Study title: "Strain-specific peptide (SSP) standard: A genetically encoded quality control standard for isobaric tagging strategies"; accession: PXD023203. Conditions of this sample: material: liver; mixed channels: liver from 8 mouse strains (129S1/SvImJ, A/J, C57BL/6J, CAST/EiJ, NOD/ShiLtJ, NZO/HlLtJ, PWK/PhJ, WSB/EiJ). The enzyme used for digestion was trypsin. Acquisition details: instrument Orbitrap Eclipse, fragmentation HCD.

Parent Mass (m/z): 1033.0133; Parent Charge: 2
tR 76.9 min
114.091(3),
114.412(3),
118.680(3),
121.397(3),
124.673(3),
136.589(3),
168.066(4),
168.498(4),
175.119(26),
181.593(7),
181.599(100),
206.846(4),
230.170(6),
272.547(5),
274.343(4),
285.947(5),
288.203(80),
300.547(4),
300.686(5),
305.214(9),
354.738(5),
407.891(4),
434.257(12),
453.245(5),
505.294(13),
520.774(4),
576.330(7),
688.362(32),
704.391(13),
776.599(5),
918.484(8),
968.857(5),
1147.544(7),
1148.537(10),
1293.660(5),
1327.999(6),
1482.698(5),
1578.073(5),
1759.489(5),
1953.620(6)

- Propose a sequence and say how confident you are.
  [TMTpro]-EAAQVDMVNDGVEDLR
Confidence: high

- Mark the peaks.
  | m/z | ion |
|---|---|
| 175.119 | y_1 |
| 288.203 | y_2 |
| 305.214 | tag ion |
| 434.257 | b_1 |
| 505.294 | b_2 |
| 576.330 | b_3 |
| 688.362 | y_6 |
| 704.391 | b_4 |
| 918.484 | b_6 |
| 1147.544 | y_10 |

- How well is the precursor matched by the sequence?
  Error +0.1 ppm vs. calculated m/z 1033.0132.

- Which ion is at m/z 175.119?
  The ion observed at m/z 175.119 is y_1. It represents the last residue (R), charge 1+.

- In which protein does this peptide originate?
  Glutathione S-transferase P 2 (Gstp2, P46425), residues 86 to 101.

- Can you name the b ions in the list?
  b1, b2, b3, b4 and b6.